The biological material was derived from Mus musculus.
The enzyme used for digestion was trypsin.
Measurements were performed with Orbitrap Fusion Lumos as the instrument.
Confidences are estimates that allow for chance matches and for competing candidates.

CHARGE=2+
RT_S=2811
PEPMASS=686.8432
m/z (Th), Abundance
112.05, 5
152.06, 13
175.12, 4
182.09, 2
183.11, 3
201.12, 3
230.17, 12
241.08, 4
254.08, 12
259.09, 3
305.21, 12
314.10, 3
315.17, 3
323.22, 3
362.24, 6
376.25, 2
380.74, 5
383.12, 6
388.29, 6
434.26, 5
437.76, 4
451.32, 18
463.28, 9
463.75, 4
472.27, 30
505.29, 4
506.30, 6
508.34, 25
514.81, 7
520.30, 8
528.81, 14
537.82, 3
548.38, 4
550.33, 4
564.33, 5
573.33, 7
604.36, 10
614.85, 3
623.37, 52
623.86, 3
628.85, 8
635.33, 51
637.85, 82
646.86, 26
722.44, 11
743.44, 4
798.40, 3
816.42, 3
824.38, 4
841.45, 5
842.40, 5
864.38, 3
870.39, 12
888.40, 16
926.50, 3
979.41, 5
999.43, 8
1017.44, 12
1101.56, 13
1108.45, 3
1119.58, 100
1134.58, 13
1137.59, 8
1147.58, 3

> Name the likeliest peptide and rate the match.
{"[TMTpro]-EAVRNS[Phospho]LAE": 0.99}

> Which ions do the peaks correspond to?
305.21  cleaved tag
380.74  b4^2+
434.26  b1
437.76  b5^2+
472.27  b6-H3PO4^2+
505.29  b2
528.81  b7-H3PO4^2+
564.33  b8-H3PO4^2+
604.36  b3
637.85  precursor-H3PO4^2+
743.44  b4-NH3
841.45  y8-H3PO4